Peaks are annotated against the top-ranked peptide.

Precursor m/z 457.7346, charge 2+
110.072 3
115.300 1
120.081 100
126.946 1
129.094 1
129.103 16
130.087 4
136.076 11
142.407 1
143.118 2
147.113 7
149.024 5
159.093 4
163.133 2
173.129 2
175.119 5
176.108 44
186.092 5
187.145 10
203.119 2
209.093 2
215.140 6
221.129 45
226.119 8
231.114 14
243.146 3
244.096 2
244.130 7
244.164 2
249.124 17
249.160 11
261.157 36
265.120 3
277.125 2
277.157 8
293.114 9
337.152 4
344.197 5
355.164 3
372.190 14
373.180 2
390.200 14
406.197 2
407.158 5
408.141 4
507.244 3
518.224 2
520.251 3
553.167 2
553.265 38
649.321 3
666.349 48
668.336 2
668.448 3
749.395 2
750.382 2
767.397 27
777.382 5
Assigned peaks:
- y1 +K, 147.11
- y2 +N, 261.16
- y3 +E, 390.20
- y4 +Y, 553.27
- y5 +L, 666.35
- y6 +T, 767.40
- b2 +FT, 249.12
- y1-18, 129.10
- y1-17, 130.09
- y2-18, 243.15
- y2-17, 244.13
- y3-18, 372.19
- y5-17, 649.32
- b2-18, 231.11
- b3-18, 344.20
- a2, 221.13
- int TL-28, 187.15
- int TL, 215.14
- int EN, 244.10
- int LY-28, 249.16
- int YE-28, 265.12
- int LY, 277.16
- int YE, 293.11
- int LYE, 406.20
- int YEN, 407.16
- int TLYE, 507.24
- immonium F, 120.08
- immonium Y, 136.08
Candidate sequences:
- FTLYENK, probability 0.99
Mods: none
Theoretical neutral mass: 913.4545 Da
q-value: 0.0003
From protein: DNA-directed RNA polymerase I subunit RPA49 (POLR1E, Q9GZS1)
Location: 41-47

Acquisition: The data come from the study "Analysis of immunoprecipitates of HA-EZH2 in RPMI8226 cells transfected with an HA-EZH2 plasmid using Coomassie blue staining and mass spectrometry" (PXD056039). The sample derives from Homo sapiens. Experimental condition: strain: RPMI8226; material: myeloma cell line immunoprecipitate; genotype: transfected with HA-EZH2 plasmid; treatment: anti-HA immunoprecipitation (bait HA-EZH2); extract: anti-HA immunoprecipitate, SDS-PAGE gel band, trypsin digest. The protease used was trypsin. Spectra from LTQ Orbitrap, fragmentation method HCD.